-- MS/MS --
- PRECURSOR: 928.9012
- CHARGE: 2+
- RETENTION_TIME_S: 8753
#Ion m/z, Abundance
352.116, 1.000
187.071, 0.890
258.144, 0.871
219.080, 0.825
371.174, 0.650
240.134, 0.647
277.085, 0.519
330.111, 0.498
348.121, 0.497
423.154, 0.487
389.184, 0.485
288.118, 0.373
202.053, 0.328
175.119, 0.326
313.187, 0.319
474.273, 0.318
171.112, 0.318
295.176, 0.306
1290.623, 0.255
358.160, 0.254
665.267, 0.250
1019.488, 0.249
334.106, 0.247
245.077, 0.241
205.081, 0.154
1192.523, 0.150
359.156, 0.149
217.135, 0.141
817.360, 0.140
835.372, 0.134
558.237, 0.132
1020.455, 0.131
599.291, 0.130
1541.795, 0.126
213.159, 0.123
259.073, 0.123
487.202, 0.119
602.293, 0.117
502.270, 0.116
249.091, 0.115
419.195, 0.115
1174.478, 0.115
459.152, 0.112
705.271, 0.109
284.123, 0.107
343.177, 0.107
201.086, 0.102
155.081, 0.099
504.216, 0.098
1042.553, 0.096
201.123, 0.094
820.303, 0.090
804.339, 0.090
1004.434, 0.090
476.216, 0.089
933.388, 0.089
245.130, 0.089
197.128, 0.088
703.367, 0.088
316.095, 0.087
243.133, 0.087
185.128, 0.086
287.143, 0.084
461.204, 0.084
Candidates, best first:
* GLSMISDMIDELEAM[Oxidation]EG (prob. 99%)
Modified residues: oxidation on M15; Elemental formula: C75H125N17O31S3; Theoretical neutral mass: 1855.7890 Da; Error: -0.6 ppm; Protein's organism: Ruegeria pomeroyi; Observed mass: 1855.788 Da
Ions assigned: 205.08 = y2 | 352.12 = y3 | 423.15 = y4 | 171.11 = b2 | 258.14 = b3 | 389.18 = b4 | 502.27 = b5 | 835.37 = b8 | 1192.52 = b11 | 187.07 = y2-H2O | 288.12 = y3-CH4SO | 334.11 = y3-H2O | 359.16 = y4-CH4SO | 240.13 = b3-H2O | 371.17 = b4-H2O | 817.36 = b8-H2O | 474.27 = a5 | 201.09 = internal EA | 201.12 = internal LS | 217.14 = internal MI-CO | 219.08 = internal SM | 243.13 = internal EL | 245.08 = internal DE | 245.13 = internal MI | 249.09 = internal M[Oxidation]E-CO | 259.07 = internal M[Oxidation]E-H2O | 277.09 = internal M[Oxidation]E | 330.11 = internal EAM[Oxidation]-H2O | 348.12 = internal EAM[Oxidation] | 358.16 = internal IDE | 419.20 = internal SMIS | 461.20 = internal LEAM[Oxidation] | 487.20 = internal DELE

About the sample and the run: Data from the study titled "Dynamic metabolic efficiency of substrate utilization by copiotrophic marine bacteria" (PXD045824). The study covers Alteromonas macleodii and Ruegeria pomeroyi DSS-3. Experimental condition: strain: DSS-3; material: cells; medium: acetate. The peptides result from digestion with trypsin. Note that the instrument was Orbitrap Fusion.